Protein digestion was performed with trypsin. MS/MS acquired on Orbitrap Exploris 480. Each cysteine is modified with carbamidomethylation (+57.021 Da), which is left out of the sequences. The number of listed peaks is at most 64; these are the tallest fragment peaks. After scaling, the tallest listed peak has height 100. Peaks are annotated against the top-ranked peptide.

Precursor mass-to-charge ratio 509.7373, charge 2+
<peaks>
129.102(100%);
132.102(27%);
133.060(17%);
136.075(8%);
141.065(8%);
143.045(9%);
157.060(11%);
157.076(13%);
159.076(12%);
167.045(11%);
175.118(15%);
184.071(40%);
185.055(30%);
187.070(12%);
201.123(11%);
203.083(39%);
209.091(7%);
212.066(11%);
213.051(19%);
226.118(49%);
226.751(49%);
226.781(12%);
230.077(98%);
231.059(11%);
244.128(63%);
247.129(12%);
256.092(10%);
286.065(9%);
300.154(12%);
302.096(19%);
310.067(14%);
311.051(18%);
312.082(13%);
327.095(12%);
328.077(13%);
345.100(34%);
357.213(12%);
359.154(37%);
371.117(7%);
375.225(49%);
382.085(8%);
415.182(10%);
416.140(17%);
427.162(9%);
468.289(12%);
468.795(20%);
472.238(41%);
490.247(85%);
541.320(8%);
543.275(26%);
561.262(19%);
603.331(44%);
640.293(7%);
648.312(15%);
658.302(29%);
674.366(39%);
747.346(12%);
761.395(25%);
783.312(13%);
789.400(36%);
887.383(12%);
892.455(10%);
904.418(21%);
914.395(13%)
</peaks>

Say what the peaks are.
132.10 = y1; 212.07 = b2-H2O; 213.05 = b2-NH3; 230.08 = b2; 247.13 = y2; 300.15 = int DAL; 302.10 = int DDA; 327.10 = b3-H2O; 328.08 = b3-NH3; 345.10 = b3; 357.21 = y3-H2O; 359.15 = int DKD; 375.23 = y3; 415.18 = int DDAL; 416.14 = b4; 472.24 = y4-H2O; 490.25 = y4; 603.33 = y5; 674.37 = y6; 789.40 = y7; 887.38 = b8; 904.42 = y8

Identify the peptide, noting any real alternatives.
NDDALDKDL (99%)

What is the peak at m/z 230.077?
The signal at m/z 230.077 is annotated b2: the first 2 residues (ND), charge 1+.